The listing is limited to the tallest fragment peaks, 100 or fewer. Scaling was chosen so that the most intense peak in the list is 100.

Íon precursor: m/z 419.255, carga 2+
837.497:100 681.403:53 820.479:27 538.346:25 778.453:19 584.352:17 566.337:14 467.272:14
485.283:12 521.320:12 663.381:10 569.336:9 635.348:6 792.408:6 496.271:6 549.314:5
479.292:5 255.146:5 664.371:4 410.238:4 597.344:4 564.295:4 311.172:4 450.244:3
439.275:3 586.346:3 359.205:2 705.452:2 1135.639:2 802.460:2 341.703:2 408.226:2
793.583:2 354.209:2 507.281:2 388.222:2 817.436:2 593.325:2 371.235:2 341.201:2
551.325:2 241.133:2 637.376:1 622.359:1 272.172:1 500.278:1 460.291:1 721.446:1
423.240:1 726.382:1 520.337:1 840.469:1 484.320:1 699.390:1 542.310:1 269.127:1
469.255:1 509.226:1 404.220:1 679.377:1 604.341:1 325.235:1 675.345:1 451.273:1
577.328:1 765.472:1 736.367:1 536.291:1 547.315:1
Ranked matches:
1. RPVNVPR, very high, 99%
Modifications: none; Elemental formula: C36H64N14O9; Calculated monoisotopic mass: 836.4981 Da; Matched intensity: 42%; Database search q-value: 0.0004; Source protein: DOMON domain-containing protein FRRS1L (Frrs1l, B1AXV0); Organism: Mus musculus; Order not shown by the fragments: none
Peak identities: 272.172 (y2) | 371.235 (y3) | 485.283 (y4) | 584.352 (y5) | 681.403 (y6) | 341.201 (y6^2+) | 467.272 (b4) | 566.337 (b5) | 663.381 (b6) | 255.146 (y2-NH3) | 354.209 (y3-NH3) | 664.371 (y6-NH3) | 450.244 (b4-NH3) | 549.314 (b5-NH3) | 325.235 (a3) | 439.275 (a4) | 538.346 (a5) | 311.172 (int PVN) | 410.238 (int PVNV)

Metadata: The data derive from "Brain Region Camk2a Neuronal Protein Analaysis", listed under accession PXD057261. The sample was obtained from Mus musculus. Conditions of this sample: extract: BONCAT-labelled protein enrichment (DBCO beads). Protein digestion was performed with trypsin. Instrument: timsTOF Pro.